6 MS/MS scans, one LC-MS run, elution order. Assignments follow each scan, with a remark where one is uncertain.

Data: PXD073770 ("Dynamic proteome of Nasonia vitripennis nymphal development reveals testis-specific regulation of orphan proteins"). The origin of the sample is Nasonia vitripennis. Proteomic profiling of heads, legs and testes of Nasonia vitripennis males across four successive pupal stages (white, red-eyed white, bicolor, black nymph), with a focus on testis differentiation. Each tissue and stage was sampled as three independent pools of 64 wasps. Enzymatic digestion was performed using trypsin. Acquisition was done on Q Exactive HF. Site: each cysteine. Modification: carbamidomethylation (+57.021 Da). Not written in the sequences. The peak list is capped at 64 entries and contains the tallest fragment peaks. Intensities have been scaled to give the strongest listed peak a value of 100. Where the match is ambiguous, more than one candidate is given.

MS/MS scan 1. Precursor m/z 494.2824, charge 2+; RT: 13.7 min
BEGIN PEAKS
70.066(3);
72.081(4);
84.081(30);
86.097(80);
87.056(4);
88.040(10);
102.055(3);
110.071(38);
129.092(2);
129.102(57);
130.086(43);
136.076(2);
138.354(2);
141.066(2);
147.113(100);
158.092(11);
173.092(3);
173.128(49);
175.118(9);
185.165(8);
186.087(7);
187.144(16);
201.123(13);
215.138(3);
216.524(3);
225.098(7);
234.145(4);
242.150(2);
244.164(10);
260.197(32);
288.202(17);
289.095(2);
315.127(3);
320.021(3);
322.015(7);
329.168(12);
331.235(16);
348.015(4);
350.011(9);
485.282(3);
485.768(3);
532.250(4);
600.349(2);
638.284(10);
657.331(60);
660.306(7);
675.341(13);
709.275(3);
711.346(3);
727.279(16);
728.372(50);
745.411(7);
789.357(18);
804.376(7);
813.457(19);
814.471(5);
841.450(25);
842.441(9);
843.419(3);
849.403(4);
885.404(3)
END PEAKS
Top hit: no reliable match

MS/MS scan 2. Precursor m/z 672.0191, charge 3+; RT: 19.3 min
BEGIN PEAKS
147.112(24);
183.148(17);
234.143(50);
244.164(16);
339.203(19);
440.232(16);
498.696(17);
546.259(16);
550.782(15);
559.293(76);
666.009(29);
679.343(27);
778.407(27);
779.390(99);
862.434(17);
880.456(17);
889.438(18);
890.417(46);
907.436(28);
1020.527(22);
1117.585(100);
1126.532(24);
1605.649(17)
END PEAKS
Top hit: EPVKENVTPLQSSNKESK [90%]
What each peak is: y1 (147.112); y2 (234.143); y7 (779.390); y8 (907.436); y9 (1020.527); y10 (1117.585); y10(2+) (559.293); y8-H2O (889.438); y8-NH3 (890.417); y10-NH3(2+) (550.782); b6-H2O (679.343); b7-H2O (778.407); b8-H2O(2+) (440.232); precursor-H2O(3+) (666.009); int PLQ (339.203)

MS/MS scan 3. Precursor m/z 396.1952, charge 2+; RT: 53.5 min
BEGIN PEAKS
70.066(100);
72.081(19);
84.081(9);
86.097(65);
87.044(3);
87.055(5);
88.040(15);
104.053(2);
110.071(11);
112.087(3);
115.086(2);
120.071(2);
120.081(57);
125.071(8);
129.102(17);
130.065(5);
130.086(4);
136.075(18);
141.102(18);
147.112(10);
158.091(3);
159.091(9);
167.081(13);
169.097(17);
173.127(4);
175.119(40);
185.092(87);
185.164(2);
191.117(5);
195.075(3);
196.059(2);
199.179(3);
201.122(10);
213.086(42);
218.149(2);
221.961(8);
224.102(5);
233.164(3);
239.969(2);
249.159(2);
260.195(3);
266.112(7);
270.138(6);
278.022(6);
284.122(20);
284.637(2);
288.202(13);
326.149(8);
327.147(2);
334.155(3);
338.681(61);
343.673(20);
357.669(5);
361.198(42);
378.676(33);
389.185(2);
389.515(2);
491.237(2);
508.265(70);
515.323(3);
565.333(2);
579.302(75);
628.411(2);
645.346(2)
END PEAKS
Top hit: no reliable match

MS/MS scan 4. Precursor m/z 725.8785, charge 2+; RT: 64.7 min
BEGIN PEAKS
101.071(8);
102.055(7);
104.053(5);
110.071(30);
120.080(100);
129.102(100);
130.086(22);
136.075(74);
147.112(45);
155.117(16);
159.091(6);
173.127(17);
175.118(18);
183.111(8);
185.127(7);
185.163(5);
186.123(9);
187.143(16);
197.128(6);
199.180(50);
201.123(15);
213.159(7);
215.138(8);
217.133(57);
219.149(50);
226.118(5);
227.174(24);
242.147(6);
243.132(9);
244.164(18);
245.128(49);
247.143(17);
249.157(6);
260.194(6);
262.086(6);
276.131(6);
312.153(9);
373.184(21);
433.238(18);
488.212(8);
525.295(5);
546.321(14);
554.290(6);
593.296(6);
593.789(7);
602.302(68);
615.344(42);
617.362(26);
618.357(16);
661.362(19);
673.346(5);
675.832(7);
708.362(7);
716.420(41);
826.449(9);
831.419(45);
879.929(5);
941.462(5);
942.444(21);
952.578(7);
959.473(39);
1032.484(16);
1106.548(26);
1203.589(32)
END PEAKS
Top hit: no confident match

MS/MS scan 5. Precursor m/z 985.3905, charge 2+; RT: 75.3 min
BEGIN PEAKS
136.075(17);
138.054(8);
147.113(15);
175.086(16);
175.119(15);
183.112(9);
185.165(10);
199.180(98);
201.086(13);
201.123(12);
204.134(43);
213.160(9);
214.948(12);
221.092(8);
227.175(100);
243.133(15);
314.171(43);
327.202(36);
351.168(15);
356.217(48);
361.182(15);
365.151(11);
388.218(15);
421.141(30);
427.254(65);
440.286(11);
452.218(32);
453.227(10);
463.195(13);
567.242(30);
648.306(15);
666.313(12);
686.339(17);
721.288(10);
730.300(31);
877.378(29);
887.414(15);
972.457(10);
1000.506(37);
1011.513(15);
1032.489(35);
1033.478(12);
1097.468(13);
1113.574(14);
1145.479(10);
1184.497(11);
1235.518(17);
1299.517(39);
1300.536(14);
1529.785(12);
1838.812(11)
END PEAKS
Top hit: none found

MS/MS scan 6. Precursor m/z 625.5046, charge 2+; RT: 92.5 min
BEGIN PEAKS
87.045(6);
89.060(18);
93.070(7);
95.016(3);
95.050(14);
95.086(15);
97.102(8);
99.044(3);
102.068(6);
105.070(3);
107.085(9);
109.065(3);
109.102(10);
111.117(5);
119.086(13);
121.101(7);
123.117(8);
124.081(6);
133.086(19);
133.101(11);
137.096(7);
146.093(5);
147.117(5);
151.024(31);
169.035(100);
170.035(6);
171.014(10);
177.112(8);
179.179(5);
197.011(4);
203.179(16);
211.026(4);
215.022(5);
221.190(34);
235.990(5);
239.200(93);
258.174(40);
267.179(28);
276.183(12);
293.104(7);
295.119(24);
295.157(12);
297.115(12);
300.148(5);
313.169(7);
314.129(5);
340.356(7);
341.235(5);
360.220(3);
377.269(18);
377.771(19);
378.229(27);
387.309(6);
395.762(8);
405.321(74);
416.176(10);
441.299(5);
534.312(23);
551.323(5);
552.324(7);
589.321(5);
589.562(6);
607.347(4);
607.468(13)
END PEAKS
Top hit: no reliable match